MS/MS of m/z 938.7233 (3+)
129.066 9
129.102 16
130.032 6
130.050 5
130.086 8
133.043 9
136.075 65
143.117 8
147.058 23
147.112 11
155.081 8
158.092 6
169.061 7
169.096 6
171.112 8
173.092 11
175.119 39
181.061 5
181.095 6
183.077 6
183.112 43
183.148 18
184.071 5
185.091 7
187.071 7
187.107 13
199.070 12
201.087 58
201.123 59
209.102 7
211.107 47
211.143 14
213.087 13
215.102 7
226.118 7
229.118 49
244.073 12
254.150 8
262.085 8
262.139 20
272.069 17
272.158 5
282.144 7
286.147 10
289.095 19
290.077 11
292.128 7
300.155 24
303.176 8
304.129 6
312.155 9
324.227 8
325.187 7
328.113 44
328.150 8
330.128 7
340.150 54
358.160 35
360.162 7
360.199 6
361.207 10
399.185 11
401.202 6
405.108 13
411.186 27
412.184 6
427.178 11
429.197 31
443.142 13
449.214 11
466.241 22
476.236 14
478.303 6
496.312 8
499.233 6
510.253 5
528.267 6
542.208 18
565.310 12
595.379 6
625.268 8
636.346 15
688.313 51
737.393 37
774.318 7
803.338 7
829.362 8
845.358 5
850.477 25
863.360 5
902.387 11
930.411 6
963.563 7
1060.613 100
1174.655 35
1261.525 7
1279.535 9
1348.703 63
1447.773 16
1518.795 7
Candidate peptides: {"EGYTGFHAGPFDVEC(cam)EDVDPDDVDK isolated at M+1": 0.90}
Modified residues: carbamidomethylation on C15
Measured neutral mass: 2813.148 Da (M+1 peak)
Assigned peaks: [(129.10, "y1-H2O"), (130.09, "y1-NH3"), (133.04, "imm(C(cam))"), (136.08, "imm(Y)"), (147.11, "y1"), (169.06, "b2-H2O"), (187.07, "b2"), (262.14, "y2"), (361.21, "y3"), (476.24, "y4"), (688.31, "y6"), (774.32, "b7-H2O"), (803.34, "y7"), (845.36, "b8-H2O"), (863.36, "b8"), (1261.53, "b12-H2O"), (1279.54, "b12")]

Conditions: Protease for the digest: trypsin. Peptide fragmentation: HCD.